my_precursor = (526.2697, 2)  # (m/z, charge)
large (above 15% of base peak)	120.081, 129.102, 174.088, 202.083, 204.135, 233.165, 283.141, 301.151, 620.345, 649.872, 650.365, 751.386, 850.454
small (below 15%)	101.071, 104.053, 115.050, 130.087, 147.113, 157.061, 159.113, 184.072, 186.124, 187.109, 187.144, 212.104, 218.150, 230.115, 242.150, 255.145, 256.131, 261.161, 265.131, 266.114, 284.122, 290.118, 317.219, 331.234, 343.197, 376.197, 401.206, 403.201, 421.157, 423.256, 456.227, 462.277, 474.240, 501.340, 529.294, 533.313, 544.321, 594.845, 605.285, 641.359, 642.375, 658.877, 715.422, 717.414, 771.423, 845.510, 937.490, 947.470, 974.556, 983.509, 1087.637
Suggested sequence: NSVMSAMLAK
Assignment confidence: 99%
Could also be: none
Calculated monoisotopic mass: 1050.5202 Da | Mass error: +4.4 ppm | Backbone bonds with an ion: 9 of 9 | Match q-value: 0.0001 | Species: Methanococcus maripaludis | Observed mass: 1050.525 Da | Residues whose order the peaks leave open: none
Assigned peaks: 104.053 = imm. M, 129.102 = y(1)-H2O, 130.087 = y(1)-NH3, 147.113 = y(1), 159.113 = int SV-CO, 174.088 = a(2), 184.072 = b(2)-H2O, 187.109 = int SV, 202.083 = b(2), 218.150 = y(2), 283.141 = b(3)-H2O, 284.122 = b(3)-NH3, 290.118 = int MSA, 301.151 = b(3), 331.234 = y(3), 376.197 = y(7) 2+, 403.201 = int SAML, 421.157 = int MSAM, 462.277 = y(4), 533.313 = y(5), 620.345 = y(6), 751.386 = y(7), 850.454 = y(8), 937.490 = y(9)
Likely also present: FIQTIEKSEALIGK, charge 3, m/z 526.30; its peaks: 204.135 = y(2), 261.161 = b(2), 317.219 = y(3), 501.340 = y(5), 717.414 = y(7), 845.510 = y(8), 974.556 = y(9), 1087.637 = y(10)

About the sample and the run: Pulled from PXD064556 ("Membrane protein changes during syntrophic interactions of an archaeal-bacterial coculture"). Species listed for the study: Nitratidesulfovibrio vulgaris str. Hildenborough and Methanococcus maripaludis S2. Sample details: treatment: monoculture; material: whole cells; medium: CCMA medium, anaerobic, 37 °C; time: stationary phase. Digestion was done with trypsin. Mass spectrometer Orbitrap Exploris 480, fragmentation HCD.